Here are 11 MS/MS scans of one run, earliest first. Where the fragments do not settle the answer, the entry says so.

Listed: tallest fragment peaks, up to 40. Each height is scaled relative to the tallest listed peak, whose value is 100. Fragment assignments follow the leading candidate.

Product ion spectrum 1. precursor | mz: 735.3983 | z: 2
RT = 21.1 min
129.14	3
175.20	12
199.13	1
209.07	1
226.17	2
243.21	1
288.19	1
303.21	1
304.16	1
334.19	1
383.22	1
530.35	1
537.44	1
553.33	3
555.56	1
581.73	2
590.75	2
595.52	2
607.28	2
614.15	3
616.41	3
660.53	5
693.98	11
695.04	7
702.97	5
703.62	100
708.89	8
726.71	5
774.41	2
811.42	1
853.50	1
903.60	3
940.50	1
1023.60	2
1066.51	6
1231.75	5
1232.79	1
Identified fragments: y1 = 175.20; y2 = 303.21; y4 = 553.33
First choice: LLRM(ox)EEELHKR
Est. probability: 0.90

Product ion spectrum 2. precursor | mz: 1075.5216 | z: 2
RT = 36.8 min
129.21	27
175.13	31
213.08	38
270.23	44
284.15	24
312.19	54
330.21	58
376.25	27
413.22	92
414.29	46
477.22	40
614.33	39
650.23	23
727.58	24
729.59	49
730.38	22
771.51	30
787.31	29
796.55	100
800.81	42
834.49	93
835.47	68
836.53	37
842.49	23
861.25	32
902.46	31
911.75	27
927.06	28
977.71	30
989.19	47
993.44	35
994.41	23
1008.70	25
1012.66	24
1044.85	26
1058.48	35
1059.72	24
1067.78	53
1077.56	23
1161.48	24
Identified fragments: b2-H2O = 213.08; b3-H2O = 312.19; b3 = 330.21; y4 = 376.25; b4-H2O = 413.22; y5 = 477.22; y6 = 614.33; y7 = 727.58; a8 = 787.31; y8 = 842.49
First choice: (ac)-TSVTEPSAEHQVDIHTTAGK
Est. probability: 0.90

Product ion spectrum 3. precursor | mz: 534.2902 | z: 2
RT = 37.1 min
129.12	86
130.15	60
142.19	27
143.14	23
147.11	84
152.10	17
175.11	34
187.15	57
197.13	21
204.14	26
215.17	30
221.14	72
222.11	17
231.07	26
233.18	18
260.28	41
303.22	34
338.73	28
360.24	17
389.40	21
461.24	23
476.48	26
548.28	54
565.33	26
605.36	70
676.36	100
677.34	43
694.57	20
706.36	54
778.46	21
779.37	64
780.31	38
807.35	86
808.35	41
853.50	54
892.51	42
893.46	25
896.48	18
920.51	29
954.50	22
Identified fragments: y1-H2O = 129.12; y1 = 147.11; a2 = 187.15; b2-H2O = 197.13; y2 = 204.14; b2 = 215.17; y5++ = 231.07; y3 = 303.22; y4 = 360.24; y5 = 461.24; y6 = 548.28; y7 = 605.36; y8 = 706.36; y9 = 853.50; y10 = 954.50
First choice: LTFTGSTGVGK
Est. probability: 0.99

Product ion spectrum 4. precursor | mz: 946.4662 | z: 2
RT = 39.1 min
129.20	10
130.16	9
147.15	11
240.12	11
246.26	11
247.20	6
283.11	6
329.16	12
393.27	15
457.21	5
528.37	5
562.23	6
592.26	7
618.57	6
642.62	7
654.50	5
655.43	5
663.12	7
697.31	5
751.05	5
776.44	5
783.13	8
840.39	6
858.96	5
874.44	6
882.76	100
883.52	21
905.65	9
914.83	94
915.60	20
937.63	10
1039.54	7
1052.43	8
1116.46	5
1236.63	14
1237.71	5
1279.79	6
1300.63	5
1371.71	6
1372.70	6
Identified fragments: y1-H2O = 129.20; y1 = 147.15; b3-H2O = 240.12; y2 = 246.26; a4 = 329.16; y3 = 393.27; y5 = 592.26; y7 = 776.44; parent-H2O++ = 937.63; b10 = 1116.46; b12 = 1300.63; b13 = 1371.71
First choice: GSLVEM(ox)RPDDLAAQM(ox)VK
Est. probability: 0.99

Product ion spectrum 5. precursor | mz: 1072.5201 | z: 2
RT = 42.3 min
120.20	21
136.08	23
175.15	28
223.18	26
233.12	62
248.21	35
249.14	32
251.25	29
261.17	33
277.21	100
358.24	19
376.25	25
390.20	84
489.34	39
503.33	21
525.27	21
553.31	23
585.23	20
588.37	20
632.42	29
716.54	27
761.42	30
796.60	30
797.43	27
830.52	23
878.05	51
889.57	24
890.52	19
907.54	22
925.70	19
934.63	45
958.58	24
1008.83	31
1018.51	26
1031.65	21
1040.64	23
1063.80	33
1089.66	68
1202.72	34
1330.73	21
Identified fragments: immonium Y = 136.08; b2 = 277.21; b3 = 390.20; y4 = 503.33; a4 = 525.27; b4 = 553.31; y5 = 632.42; y12++ = 716.54; y6 = 761.42; y13++ = 796.60; y14++ = 878.05; y7 = 889.57; y15-H2O++ = 925.70; y15++ = 934.63; y8 = 1018.51; parent-H2O++ = 1063.80; y9 = 1089.66; y10 = 1202.72; y11 = 1330.73
First choice: FELYC(cam)TQIAEKEEAERK
Est. probability: 0.99

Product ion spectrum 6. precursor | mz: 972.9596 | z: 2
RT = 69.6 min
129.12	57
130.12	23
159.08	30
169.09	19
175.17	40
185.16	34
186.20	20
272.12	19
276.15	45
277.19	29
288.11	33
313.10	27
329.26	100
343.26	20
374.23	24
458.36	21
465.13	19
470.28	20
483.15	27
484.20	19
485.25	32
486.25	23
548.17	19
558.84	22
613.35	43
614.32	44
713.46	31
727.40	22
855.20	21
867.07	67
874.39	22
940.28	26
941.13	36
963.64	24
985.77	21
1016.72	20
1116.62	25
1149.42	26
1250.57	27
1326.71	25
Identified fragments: y1 = 175.17; a2 = 185.16; y2 = 272.12; y3 = 329.26; y7 = 727.40; y17++ = 867.07; y8 = 874.39; y10 = 1149.42; y11 = 1250.57
First choice: VLPGGTGLTC(cam)DFGPEDGPR
Est. probability: 0.90

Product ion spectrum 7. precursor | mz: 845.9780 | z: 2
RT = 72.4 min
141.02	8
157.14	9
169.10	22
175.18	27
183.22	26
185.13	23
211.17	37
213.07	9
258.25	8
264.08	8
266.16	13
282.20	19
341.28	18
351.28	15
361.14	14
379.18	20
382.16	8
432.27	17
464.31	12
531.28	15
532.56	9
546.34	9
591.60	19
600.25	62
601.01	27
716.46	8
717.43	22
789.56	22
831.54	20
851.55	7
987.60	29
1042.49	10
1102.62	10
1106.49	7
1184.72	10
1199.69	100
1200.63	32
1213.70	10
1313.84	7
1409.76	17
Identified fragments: y1-H2O = 157.14; y1 = 175.18; a2 = 183.22; b2 = 211.17; b3-H2O = 264.08; b3 = 282.20; a4 = 351.28; b4-H2O = 361.14; b4 = 379.18; a5 = 464.31; y12-H2O++ = 591.60; y12++ = 600.25; y16++ = 789.56; y8 = 831.54; y10 = 987.60; y11 = 1102.62; y12 = 1199.69; y12 13C = 1200.63; y14 = 1409.76
First choice: IPAPLPDGVSQATIGVR
Est. probability: 0.99

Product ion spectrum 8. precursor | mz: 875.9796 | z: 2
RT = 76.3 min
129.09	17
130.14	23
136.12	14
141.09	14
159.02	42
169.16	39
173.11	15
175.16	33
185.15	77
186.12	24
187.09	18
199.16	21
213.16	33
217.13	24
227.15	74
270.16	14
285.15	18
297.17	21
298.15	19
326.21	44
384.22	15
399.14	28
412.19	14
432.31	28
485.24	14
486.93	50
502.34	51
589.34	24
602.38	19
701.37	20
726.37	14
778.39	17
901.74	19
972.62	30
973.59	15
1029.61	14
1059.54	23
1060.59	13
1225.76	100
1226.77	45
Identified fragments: a2 = 173.11; y1 = 175.16; a3 = 270.16; a4 = 399.14; y3 = 432.31; y5 = 602.38; y6 = 701.37; y8 = 901.74; y9 = 1029.61; y11 = 1225.76; y11 13C = 1226.77
First choice: SIPEVPVQTVVAVPC(cam)R
Est. probability: 0.98

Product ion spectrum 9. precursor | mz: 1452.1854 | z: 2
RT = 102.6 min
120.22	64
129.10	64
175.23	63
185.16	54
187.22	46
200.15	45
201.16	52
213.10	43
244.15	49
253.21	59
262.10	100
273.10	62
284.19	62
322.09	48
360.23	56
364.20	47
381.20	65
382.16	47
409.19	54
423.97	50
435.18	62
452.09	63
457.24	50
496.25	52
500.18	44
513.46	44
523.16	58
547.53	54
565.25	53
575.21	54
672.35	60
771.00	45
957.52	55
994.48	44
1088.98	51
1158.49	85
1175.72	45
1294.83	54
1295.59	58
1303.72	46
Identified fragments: immonium F = 120.22; y1 = 175.23; b3-H2O = 244.15; b3 = 262.10; y2 = 322.09; b4 = 409.19; y5 = 523.16; b6-H2O = 575.21; b7-H2O = 672.35; y13++ = 771.00; y9 = 994.48; y11 = 1294.83
First choice: GFGFIAPEDGSADVFVHYTEIQGSGFR
Est. probability: 0.90

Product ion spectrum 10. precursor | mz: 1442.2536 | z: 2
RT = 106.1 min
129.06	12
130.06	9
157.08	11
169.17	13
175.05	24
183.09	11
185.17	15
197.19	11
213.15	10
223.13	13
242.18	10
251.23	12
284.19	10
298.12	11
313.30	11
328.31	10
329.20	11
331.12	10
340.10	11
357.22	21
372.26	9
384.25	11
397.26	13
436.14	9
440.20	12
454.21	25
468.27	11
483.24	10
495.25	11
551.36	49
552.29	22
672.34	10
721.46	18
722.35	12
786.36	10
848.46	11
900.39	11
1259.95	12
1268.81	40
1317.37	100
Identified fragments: y1-H2O = 157.08; y1 = 175.05; a2 = 223.13; b2 = 251.23; y3-NH3 = 328.31; y7 = 721.46; y25++ = 1268.81; y26++ = 1317.37
First choice: HIPPPSGDPEAPLQALVTNLDASAFLGR
Est. probability: 0.60

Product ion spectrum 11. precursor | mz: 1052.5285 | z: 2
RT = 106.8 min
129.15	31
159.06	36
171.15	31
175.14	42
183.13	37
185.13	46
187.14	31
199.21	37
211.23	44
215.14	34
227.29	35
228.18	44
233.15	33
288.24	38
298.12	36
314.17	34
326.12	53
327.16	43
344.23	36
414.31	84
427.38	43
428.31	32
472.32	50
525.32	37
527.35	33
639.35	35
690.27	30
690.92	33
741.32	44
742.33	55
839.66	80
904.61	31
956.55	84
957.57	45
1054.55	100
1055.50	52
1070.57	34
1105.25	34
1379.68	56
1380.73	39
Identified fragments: y1 = 175.14; a2 = 288.24; b2-H2O = 298.12; y8 = 956.55; y8 13C = 957.57
First choice: WETFLTQELPAWLEANR
Est. probability: 0.60

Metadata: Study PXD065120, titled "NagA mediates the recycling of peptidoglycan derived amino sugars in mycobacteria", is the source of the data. Biological source: Mycolicibacterium smegmatis. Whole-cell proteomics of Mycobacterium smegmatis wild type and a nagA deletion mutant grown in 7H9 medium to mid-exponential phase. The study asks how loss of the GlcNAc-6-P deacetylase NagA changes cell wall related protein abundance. Conditions of this sample: material: whole cells; medium: Middlebrook 7H9; time: mid-exponential phase (OD600 0.8); genotype: wild type. Peptides were produced with trypsin as the protease. Measured on Orbitrap Fusion. Fragment tolerance: 0.5 m/z.